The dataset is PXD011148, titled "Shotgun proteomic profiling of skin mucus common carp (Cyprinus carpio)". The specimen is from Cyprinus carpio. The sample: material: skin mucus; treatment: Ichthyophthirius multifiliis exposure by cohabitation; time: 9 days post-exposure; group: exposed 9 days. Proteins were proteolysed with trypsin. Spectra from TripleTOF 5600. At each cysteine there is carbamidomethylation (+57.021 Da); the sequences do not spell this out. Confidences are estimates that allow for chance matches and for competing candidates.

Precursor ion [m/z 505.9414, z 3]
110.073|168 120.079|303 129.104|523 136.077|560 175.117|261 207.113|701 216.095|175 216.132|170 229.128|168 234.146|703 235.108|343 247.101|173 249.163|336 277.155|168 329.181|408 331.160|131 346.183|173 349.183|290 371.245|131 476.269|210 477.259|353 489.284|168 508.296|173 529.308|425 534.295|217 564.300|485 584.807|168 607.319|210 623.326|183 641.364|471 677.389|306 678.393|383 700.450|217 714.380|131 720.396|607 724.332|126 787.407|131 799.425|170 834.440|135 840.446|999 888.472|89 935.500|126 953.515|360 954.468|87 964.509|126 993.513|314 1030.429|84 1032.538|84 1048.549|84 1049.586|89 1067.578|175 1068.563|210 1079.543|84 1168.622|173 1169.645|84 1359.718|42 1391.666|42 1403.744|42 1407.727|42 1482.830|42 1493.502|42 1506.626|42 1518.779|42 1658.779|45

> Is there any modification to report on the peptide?
No modification to report.

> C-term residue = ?
That is lysine (K).

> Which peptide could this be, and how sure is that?
AYLTNLYLSKDSK (0.99)

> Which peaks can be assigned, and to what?
234.15  y2
477.26  y4
564.30  y5
677.39  y6
840.45  y7
953.52  y8
1067.58  y9
534.30  y9²⁺
1168.62  y10
584.81  y10²⁺
641.36  y11²⁺
235.11  b2
129.10  y1-H2O
216.13  y2-H2O
331.16  y3-H2O
714.38  y12-NH3²⁺
935.50  b8-NH3
207.11  a2
249.16  internal YL-CO
277.16  internal YL
329.18  internal LTN
136.08  immonium Y

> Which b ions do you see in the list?
b2.